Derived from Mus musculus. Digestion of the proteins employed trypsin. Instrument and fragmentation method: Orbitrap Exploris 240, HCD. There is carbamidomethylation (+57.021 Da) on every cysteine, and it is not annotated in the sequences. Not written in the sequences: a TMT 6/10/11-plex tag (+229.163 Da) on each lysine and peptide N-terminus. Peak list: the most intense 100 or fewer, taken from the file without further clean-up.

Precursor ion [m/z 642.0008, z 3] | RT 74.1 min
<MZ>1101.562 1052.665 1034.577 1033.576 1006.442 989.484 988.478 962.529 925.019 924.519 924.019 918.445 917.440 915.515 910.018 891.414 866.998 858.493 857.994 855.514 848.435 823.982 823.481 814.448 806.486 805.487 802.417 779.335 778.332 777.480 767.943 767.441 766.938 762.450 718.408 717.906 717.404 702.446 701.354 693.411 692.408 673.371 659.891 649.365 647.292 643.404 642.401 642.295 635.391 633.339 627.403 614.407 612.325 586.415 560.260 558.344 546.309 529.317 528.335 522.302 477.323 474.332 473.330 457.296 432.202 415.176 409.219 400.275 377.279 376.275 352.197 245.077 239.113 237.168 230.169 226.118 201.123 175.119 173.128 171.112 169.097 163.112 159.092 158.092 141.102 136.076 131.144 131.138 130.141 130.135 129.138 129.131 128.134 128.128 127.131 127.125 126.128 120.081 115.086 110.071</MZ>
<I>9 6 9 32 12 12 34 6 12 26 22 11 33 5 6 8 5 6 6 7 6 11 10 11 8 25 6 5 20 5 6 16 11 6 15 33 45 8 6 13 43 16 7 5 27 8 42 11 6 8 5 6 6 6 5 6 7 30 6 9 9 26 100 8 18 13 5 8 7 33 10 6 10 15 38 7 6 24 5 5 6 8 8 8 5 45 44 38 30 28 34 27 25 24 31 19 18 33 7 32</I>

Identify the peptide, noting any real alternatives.
1. GLELYLDLMSQPCR	0.99

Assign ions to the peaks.
y1 = 175.119, y3 = 432.202, y4 = 560.260, y5 = 647.292, y6 = 778.332, y7 = 891.414, y8 = 1006.442, b2 = 400.275, b3 = 529.317, b7 = 1033.576, y1-NH3 = 158.092, y3-NH3 = 415.176, Y immonium = 136.076, cleaved tag = 230.169, reporter = 126.128, reporter = 127.125, reporter = 127.131, reporter = 128.128, reporter = 128.134, reporter = 129.131, reporter = 129.138, reporter = 130.135, reporter = 130.141, reporter = 131.138, reporter = 131.144, y6 isotope = 779.335, b7 isotope = 1034.577

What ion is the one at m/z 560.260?
It is y4 at m/z 560.260: the last 4 residues (QPCR), charge 1+.

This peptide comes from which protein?
Glutathione S-transferase theta-3 (Gstt3, Q99L20), residues 2 to 15.

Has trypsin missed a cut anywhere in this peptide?
Missed sites: 0.

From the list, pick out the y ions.
y1, y3, y4, y5, y6, y7 and y8.